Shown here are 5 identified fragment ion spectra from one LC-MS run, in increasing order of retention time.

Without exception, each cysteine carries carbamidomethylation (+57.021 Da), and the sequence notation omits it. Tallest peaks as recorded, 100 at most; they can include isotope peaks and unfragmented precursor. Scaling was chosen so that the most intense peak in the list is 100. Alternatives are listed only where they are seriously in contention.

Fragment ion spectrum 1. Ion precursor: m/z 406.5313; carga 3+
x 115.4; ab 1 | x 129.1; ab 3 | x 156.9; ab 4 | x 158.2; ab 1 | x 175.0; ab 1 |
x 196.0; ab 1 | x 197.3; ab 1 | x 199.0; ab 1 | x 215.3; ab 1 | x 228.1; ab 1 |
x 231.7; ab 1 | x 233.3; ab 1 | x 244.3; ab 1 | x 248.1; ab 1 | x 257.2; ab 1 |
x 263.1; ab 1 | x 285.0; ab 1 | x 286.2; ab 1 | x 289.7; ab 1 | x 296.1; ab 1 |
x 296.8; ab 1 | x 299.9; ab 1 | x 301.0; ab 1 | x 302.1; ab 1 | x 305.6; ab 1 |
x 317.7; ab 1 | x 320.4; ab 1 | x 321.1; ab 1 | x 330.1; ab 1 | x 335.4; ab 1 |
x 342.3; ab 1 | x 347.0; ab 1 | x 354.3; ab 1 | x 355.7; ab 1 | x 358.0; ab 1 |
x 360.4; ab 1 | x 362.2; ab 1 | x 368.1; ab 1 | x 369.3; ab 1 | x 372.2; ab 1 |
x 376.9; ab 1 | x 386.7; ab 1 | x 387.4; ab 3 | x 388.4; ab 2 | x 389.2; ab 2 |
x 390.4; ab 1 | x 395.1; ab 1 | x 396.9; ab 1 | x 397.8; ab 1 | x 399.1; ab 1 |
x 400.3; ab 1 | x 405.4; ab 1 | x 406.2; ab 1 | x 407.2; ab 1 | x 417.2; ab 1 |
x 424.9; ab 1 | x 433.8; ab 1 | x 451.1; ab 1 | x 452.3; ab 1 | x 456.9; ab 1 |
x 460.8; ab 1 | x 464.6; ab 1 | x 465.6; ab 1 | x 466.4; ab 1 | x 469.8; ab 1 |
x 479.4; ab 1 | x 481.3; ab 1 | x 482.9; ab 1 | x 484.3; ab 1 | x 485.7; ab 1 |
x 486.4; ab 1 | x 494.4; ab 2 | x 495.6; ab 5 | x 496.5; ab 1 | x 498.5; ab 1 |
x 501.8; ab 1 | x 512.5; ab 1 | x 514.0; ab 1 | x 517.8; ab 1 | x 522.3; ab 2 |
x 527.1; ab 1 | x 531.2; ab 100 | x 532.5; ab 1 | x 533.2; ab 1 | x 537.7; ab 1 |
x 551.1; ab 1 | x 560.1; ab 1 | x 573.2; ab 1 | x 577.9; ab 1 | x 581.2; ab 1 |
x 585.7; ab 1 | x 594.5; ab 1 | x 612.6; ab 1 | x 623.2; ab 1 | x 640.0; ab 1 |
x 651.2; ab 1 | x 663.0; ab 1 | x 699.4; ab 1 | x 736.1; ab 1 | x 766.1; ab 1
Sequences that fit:
1. GVASHGMICSAK	good
Fragment assignments: 156.9 b_2; 387.4 y_11 3+; 495.6 y_9 2+; 531.2 y_10 2+

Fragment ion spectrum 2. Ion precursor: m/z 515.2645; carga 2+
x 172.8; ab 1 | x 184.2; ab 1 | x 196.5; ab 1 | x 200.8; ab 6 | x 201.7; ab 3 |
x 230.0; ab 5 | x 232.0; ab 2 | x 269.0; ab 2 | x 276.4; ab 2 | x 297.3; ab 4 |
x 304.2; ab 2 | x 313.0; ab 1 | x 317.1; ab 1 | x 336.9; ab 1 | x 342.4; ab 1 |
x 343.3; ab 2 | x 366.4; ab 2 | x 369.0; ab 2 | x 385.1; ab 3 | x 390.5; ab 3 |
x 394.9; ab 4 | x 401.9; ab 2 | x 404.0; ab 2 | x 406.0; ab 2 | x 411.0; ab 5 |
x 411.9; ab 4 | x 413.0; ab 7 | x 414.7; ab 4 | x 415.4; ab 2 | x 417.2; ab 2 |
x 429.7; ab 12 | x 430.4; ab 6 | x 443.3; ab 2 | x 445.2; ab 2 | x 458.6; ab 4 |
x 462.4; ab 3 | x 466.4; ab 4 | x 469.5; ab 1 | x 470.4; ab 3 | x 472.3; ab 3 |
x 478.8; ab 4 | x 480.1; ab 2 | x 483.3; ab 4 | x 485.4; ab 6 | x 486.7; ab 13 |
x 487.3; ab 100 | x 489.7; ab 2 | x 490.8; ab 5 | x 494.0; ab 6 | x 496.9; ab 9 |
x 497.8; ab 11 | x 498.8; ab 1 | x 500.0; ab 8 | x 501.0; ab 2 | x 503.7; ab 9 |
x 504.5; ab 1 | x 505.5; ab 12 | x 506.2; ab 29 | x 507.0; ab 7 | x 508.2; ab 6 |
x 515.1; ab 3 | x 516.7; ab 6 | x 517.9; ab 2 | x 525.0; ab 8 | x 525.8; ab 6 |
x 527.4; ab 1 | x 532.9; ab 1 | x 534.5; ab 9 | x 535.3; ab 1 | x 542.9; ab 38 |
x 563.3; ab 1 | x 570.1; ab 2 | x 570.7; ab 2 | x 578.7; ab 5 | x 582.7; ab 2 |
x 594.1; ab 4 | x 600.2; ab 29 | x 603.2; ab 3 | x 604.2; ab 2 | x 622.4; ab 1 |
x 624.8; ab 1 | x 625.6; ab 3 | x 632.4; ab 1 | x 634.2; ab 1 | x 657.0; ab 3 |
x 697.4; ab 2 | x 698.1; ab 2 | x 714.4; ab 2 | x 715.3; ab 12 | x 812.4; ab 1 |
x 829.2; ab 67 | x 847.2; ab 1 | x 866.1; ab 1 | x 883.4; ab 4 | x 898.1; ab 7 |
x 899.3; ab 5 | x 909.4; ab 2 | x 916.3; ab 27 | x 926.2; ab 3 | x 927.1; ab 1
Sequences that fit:
1. ISNDIPNEK	firm
Fragment assignments: 413.0 b_4-NH3; 487.3 y_4; 506.2 prec-H2O 2+; 542.9 b_5; 600.2 y_5; 715.3 y_6; 829.2 y_7; 883.4 b_8; 899.3 y_8-NH3; 916.3 y_8

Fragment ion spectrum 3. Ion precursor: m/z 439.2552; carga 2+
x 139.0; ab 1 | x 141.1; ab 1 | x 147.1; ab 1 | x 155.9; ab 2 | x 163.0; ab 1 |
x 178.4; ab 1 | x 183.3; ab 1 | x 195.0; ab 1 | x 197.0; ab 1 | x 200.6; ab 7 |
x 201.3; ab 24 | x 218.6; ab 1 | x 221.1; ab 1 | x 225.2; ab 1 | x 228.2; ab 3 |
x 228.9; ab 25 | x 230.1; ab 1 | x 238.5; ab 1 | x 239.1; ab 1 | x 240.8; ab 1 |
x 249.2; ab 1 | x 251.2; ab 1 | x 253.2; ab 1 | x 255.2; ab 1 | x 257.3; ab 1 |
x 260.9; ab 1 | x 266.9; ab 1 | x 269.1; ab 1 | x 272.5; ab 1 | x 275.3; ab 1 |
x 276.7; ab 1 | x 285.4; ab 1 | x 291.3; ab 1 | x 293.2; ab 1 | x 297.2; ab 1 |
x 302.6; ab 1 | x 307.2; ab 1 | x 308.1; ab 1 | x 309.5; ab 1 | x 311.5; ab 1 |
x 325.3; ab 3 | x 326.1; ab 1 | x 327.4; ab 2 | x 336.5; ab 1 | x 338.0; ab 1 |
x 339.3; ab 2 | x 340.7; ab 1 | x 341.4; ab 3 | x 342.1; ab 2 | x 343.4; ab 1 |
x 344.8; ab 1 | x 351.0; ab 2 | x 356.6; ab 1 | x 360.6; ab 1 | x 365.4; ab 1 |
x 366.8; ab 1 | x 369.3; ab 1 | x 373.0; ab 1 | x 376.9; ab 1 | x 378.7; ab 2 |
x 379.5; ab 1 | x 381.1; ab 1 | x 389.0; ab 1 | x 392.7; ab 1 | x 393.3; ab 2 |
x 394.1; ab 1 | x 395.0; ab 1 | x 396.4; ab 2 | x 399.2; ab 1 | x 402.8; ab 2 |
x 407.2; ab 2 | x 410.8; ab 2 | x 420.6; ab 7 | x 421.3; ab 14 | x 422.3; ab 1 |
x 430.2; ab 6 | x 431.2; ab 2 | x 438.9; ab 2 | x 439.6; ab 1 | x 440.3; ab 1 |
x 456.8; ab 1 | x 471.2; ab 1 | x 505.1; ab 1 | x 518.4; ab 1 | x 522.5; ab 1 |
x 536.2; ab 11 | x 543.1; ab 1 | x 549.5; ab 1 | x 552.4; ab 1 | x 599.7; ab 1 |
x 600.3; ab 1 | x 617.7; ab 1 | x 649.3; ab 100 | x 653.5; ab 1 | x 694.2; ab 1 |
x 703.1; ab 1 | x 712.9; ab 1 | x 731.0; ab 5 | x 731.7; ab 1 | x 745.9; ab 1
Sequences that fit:
1. DILEFLK	good
Fragment assignments: 228.9 b_2; 325.3 y_5 2+; 342.1 b_3; 407.2 y_3; 430.2 prec-H2O 2+; 536.2 y_4; 649.3 y_5

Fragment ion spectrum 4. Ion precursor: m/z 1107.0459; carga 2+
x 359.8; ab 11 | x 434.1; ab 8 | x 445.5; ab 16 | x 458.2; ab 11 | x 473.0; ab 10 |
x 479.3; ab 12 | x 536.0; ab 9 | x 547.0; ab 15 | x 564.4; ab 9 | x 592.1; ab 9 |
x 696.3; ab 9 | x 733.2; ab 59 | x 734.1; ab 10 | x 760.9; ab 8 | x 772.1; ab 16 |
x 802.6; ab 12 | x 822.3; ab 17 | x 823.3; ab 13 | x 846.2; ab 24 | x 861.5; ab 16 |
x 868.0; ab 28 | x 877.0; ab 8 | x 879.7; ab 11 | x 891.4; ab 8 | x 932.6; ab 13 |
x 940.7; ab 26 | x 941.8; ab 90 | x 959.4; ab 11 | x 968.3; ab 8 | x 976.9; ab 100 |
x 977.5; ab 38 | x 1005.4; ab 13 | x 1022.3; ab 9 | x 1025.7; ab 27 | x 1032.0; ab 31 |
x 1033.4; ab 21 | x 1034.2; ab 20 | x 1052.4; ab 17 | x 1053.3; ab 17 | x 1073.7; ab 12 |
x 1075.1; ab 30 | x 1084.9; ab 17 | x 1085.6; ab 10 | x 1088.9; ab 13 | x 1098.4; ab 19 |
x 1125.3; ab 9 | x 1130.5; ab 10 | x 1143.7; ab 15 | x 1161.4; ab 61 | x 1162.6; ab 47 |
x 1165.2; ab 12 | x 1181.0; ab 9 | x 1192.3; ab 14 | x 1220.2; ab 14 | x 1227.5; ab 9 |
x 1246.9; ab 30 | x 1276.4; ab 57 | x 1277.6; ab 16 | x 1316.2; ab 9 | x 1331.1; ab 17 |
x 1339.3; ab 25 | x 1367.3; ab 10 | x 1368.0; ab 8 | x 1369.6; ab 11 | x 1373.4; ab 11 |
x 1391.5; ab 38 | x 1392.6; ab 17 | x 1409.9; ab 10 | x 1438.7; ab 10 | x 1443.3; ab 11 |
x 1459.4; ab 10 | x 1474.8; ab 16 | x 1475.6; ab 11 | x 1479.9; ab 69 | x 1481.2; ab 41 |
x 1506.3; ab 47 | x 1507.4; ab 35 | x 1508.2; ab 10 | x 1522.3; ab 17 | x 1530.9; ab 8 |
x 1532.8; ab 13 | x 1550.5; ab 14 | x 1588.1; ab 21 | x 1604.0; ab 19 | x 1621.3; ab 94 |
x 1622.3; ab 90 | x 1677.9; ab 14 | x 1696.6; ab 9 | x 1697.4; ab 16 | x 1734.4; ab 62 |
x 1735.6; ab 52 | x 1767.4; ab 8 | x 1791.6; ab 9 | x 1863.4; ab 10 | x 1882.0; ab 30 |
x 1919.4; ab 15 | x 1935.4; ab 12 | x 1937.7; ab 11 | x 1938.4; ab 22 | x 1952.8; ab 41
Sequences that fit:
1. FIAFLDDDDEWISEKLEK	firm
Fragment assignments: 479.3 b_4; 592.1 b_5; 696.3 y_11 2+; 733.2 y_6; 734.1 y_6 isotope; 822.3 b_7; 846.2 y_7; 868.0 y_14 2+; 941.8 y_15 2+; 976.9 y_16 2+; 1033.4 y_17 2+; 1052.4 b_9; 1161.4 y_9; 1276.4 y_10; 1367.3 b_11; 1391.5 y_11; 1392.6 y_11 isotope; 1506.3 y_12; 1507.4 y_12 isotope; 1621.3 y_13; 1622.3 y_13 isotope; 1696.6 b_14; 1734.4 y_14; 1735.6 y_14 isotope; 1882.0 y_15; 1937.7 b_16; 1952.8 y_16

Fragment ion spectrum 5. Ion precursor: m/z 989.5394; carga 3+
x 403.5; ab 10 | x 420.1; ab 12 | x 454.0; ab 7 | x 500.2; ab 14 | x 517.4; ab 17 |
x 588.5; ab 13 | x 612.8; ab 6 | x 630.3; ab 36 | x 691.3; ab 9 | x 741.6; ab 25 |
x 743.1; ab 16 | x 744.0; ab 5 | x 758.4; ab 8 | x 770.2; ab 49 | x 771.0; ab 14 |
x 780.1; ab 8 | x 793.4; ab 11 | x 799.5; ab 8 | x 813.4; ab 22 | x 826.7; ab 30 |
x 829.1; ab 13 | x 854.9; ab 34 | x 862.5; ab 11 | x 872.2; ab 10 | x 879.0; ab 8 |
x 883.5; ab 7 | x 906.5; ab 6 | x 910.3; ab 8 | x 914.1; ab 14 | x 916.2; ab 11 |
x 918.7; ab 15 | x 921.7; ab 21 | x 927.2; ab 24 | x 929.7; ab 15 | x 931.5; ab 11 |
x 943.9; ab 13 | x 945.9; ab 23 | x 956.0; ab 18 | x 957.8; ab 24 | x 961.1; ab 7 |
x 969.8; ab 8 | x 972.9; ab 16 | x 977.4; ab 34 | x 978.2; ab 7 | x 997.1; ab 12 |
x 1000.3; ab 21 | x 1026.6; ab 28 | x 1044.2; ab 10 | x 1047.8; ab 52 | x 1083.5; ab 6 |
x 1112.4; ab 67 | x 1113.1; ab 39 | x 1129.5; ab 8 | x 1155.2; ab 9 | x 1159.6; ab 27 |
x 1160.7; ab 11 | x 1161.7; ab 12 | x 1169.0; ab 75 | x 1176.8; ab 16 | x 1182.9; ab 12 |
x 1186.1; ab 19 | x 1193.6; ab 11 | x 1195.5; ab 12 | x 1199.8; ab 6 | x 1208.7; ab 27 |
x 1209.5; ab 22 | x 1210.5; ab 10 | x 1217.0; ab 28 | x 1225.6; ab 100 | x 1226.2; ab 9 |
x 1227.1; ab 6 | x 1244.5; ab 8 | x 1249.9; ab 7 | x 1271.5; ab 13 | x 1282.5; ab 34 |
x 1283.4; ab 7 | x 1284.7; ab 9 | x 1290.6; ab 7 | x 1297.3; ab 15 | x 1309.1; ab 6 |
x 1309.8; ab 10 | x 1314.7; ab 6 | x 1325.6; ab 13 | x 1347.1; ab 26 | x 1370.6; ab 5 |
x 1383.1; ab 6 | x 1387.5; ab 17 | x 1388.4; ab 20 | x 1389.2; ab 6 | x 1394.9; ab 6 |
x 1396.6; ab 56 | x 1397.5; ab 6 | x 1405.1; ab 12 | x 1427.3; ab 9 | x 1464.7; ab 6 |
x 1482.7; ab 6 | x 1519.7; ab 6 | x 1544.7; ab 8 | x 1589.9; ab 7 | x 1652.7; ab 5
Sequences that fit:
1. LIEQLPQRM[Oxidation]DELGINSLQELINEVR	good
Fragment assignments: 500.2 y_4-NH3; 517.4 y_4; 630.3 y_5; 743.1 y_13 2+; 770.2 b_13 2+; 799.5 y_14 2+; 918.7 b_16-H2O 2+; 921.7 y_16 2+; 1047.8 b_18 2+; 1112.4 b_19 2+; 1169.0 b_20 2+; 1225.6 b_21 2+; 1282.5 b_22 2+; 1314.7 y_11; 1347.1 b_23 2+; 1370.6 y_23 2+; 1396.6 b_24 2+; 1427.3 y_24 2+; 1482.7 b_12; 1652.7 b_14

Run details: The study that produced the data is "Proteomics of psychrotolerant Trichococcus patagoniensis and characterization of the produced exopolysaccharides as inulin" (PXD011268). In terms of species, the sample is from Trichococcus patagoniensis. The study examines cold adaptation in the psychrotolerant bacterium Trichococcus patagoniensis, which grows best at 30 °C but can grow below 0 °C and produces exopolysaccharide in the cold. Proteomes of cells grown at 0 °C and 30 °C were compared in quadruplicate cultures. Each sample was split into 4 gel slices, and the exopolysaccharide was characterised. Recorded for this sample: strain: DSM 18806T; material: cells; treatment: growth at 30 °C; extract: French press lysate, in-gel tryptic digest; fraction: gel slice c. Cleaved with trypsin. Tandem mass spectra were obtained on LTQ Orbitrap by means of CID fragmentation. Expect fragment mass errors of up to 0.5 m/z.